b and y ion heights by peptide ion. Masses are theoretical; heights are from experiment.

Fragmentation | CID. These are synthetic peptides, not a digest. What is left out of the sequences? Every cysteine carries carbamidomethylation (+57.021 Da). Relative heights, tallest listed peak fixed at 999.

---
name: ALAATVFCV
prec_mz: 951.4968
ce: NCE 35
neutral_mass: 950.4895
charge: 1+
mass_to_charge: [278.117,327.203,425.185,428.250,524.254,527.319,625.301,674.387,696.339,767.376,834.418,880.460]
abundance: [59,50,320,118,171,999,321,953,303,287,885,6]
label: ["y2","b4","y3","b5","y4","b6","y5","b7","y6","y7","b8","y8"]

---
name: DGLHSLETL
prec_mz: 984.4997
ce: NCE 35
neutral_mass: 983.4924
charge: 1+
mass_to_charge: [286.140,362.192,423.199,475.276,510.231,562.308,623.315,699.367,752.357,812.451,853.405,869.473]
abundance: [1,4,137,8,171,7,275,193,999,32,726,417]
label: ["b3","y3","b4","y4","b5","y5","b6","y6","b7","y7","b8","y8"]

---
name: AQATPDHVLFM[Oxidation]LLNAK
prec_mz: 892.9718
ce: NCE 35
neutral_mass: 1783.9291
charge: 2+
mass_to_charge: [271.140,332.193,372.188,445.277,467.243,469.241,483.278,540.777,558.361,584.267,601.342,670.837,705.396,721.326,727.379,757.905,820.395,852.465,857.453,933.479,965.549,1064.617,1080.547,1201.676,1227.583,1316.703,1340.667,1413.756,1453.751,1514.804,1567.794,1585.841,1638.831]
abundance: [45,152,168,115,10,9,7,13,125,57,101,47,167,112,86,97,768,999,82,171,273,124,113,108,86,31,54,230,59,21,24,15,7]
label: ["b3","y3","b4","y4","b9²⁺","b5","y8²⁺","b10²⁺","y5","b6","y10²⁺","b12²⁺","y6","b7","b13²⁺","y13²⁺","b8","y7","y15²⁺","b9","y8","y9","b10","y10","b11","y11","b12","y12","b13","y13","b14","y14","b15"]

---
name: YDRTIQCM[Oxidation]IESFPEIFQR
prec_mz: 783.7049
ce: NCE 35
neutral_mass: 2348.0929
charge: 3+
mass_to_charge: [282.169,303.178,325.169,389.198,395.216,435.199,450.246,468.751,469.213,512.267,536.246,542.731,563.330,576.788,599.273,633.330,649.330,663.794,692.373,706.848,707.310,777.389,780.845,789.425,829.371,850.892,893.892,907.434,936.494,937.420,950.434,1023.526,1023.969,1036.009,1084.455,1087.998,1093.522,1152.568,1197.539,1265.652,1326.582,1412.688,1413.614,1560.682]
abundance: [2,25,35,16,158,33,171,75,75,34,26,106,203,30,256,52,126,440,126,61,369,91,2,999,69,119,99,39,203,153,191,352,352,10,46,47,24,204,59,31,36,4,29,102]
label: ["y4²⁺","y2","b5²⁺","b6²⁺","y6²⁺","b3","y3","y7²⁺","b7²⁺","y8²⁺","b4","b8²⁺","y4","y9²⁺","b9²⁺","y10²⁺","b5","b10²⁺","y5","y11²⁺","b11²⁺","b6","b12²⁺","y6","b13²⁺","y13²⁺","b14²⁺","y14²⁺","y7","b7","b15²⁺","y8","b16²⁺","y16²⁺","b8","b17²⁺","y17²⁺","y9","b9","y10","b10","y11","b11","b12"]

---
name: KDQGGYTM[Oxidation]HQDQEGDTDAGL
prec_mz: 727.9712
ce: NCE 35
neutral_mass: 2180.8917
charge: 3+
mass_to_charge: [215.108,244.129,260.160,325.151,372.188,375.187,429.209,449.192,476.235,486.231,591.262,639.264,643.268,648.284,649.294,703.294,750.342,767.310,767.815,777.326,796.326,848.841,853.839,877.352,897.377,904.363,905.385,961.877,969.892,997.395,1020.412,1025.906,1027.406,1034.436,1148.470,1162.495,1277.521,1285.529,1405.580,1591.644]
abundance: [5,42,72,33,25,57,32,22,101,236,78,181,121,232,132,164,27,146,146,30,52,326,258,46,89,164,92,630,137,999,19,612,306,48,8,21,4,3,3,2]
label: ["b4²⁺","b2","y3","b6²⁺","b3","y4","b4","b8²⁺","y5","b5","y6","b11²⁺","y12²⁺","y7","b6","b12²⁺","b7","y14²⁺","b13²⁺","y8","b14²⁺","y15²⁺","b15²⁺","y16²⁺","b8","b16²⁺","y9","b17²⁺","y18²⁺","b18²⁺","y10","b19²⁺","y19²⁺","b9","y11","b10","b11","y12","b12","b14"]

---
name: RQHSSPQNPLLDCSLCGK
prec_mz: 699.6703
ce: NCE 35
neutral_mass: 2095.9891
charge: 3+
mass_to_charge: [204.134,239.128,255.133,285.167,298.649,347.175,364.165,411.204,420.173,422.226,468.226,476.715,477.249,509.258,516.752,533.257,564.281,573.294,581.783,596.290,629.836,638.805,687.350,693.343,702.834,724.312,751.361,767.365,794.877,810.881,821.401,838.393,839.339,867.423,906.922,935.444,952.423,970.951,975.949,1032.497,1065.507,1145.581,1162.559,1258.665,1276.602,1373.692,1404.661]
abundance: [11,21,33,63,30,31,143,304,25,120,631,37,63,89,334,44,388,819,911,446,779,236,999,245,8,330,396,306,65,119,232,61,940,368,100,493,754,70,118,14,112,31,375,10,83,13,13]
label: ["y2","y4²⁺","b4²⁺","b2","b5²⁺","b6²⁺","y3","b7²⁺","y7²⁺","b3","b8²⁺","y8²⁺","y4","b4","b9²⁺","y9²⁺","y5","b10²⁺","y10²⁺","b5","b11²⁺","y11²⁺","b12²⁺","b6","y12²⁺","y6","y13²⁺","b13²⁺","y14²⁺","b14²⁺","b7","y15²⁺","y7","b15²⁺","y16²⁺","b8","y8","y17²⁺","b17²⁺","b9","y9","b10","y10","b11","y11","b12","y12"]

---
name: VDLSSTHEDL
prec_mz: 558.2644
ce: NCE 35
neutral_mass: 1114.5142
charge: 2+
mass_to_charge: [215.103,247.129,307.643,328.187,351.159,376.171,394.675,415.219,435.204,451.217,492.717,502.251,508.730,513.230,603.298,614.278,701.310,740.357,788.342,869.400,901.426,984.427,1016.453]
abundance: [251,45,1,181,8,22,5,137,8,389,488,44,27,105,16,172,588,64,999,108,925,281,175]
label: ["b2","y2","y5²⁺","b3","y6²⁺","y3","y7²⁺","b4","b8²⁺","y8²⁺","b9²⁺","b5","y9²⁺","y4","b6","y5","y6","b7","y7","b8","y8","b9","y9"]

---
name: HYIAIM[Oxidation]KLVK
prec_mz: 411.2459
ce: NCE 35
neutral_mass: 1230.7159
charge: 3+
mass_to_charge: [147.113,151.068,180.136,243.129,244.184,246.181,299.671,301.130,317.701,359.265,373.189,374.243,414.214,437.236,466.304,485.251,487.360,493.778,543.312,547.836,598.335,634.396,745.370,747.480,818.517,873.465,986.549]
abundance: [198,2,6,37,32,102,25,282,201,212,86,153,58,53,416,945,287,470,676,999,464,418,169,69,55,34,10]
label: ["y1","b2²⁺","y3²⁺","b4²⁺","y4²⁺","y2","b5²⁺","b2","y5²⁺","y3","b6²⁺","y6²⁺","b3","b7²⁺","y8²⁺","b4","y4","b8²⁺","b9²⁺","y9²⁺","b5","y5","b6","y6","y7","b7","b8"]

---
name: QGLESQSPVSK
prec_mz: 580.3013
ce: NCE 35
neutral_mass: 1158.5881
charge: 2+
mass_to_charge: [186.087,234.145,259.153,299.171,323.182,333.213,366.698,428.214,430.266,487.761,515.246,516.272,517.298,643.305,645.357,730.337,732.389,827.389,861.431,926.458,974.515,1013.490,1031.537]
abundance: [20,195,1,150,2,24,4,107,580,51,43,23,715,44,320,57,999,7,410,63,96,54,40]
label: ["b2","y2","y5²⁺","b3","y6²⁺","y3","y7²⁺","b4","y4","y9²⁺","b5","y10²⁺","y5","b6","y6","b7","y7","b8","y8","b9","y9","b10","y10"]

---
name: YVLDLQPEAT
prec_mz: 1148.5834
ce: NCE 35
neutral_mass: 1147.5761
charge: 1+
mass_to_charge: [320.145,376.223,417.198,491.250,545.257,604.334,658.341,732.393,773.368,829.445,886.452,958.488,985.520,1029.525]
abundance: [1,21,115,177,99,186,20,999,16,20,59,102,1,609]
label: ["y3","b3","y4","b4","y5","b5","y6","b6","y7","b7","y8","b8","y9","b9"]

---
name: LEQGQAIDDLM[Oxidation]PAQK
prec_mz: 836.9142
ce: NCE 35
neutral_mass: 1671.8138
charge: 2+
mass_to_charge: [243.134,275.171,346.208,371.193,409.707,428.214,443.261,467.221,523.763,556.273,559.282,590.297,623.311,627.310,651.822,703.381,715.851,740.394,780.372,818.408,855.421,933.435,970.448,1046.519,1083.532,1117.556,1230.567,1245.614,1302.636,1327.620,1398.657,1430.694,1526.716,1559.737]
abundance: [9,21,30,50,8,24,999,1,3,104,1,274,4,154,7,166,451,279,14,249,85,861,111,507,180,467,791,54,182,13,56,14,112,2]
label: ["b2","y2","y3","b3","y7²⁺","b4","y4","y8²⁺","y9²⁺","b5","y10²⁺","y5","y11²⁺","b6","y12²⁺","y6","y13²⁺","b7","y14²⁺","y7","b8","y8","b9","y9","b10","y10","b11","y11","y12","b12","b13","y13","b14","y14"]